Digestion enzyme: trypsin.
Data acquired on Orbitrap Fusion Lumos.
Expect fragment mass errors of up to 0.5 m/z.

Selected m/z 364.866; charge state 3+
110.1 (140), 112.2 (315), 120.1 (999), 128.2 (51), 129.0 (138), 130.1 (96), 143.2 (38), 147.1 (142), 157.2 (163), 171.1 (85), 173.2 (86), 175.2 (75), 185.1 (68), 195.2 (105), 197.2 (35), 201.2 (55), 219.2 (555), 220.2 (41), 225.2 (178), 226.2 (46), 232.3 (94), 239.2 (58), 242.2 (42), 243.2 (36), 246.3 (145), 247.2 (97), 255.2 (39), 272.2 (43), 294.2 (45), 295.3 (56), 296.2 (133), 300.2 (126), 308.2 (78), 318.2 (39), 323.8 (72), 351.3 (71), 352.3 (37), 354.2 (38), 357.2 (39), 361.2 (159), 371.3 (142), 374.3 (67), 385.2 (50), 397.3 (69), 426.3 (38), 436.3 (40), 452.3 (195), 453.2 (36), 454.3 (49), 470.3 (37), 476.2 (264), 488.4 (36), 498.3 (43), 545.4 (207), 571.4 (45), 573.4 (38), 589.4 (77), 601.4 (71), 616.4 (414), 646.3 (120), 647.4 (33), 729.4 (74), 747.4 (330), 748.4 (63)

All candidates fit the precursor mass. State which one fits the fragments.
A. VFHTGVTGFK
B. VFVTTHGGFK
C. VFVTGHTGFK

Option: C; peptide: VFVTGHTGFK. Match counts for b and y ions: 8 for A, 10 for B and 13 for C.

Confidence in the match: 0.99
Fragment ions:
110.1,H immonium
120.1,F immonium
129.0,y1-H2O+
147.1,y1+
219.2,a2+
294.2,y2+
295.3,y5++
318.2,a3+
323.8,y6++
351.3,y3+
374.3,y7++
452.3,y4+
453.2,y4+ 13C
589.4,y5+
646.3,y6+
647.4,y6+ 13C
729.4,y7-H2O+
747.4,y7+
748.4,y7+ 13C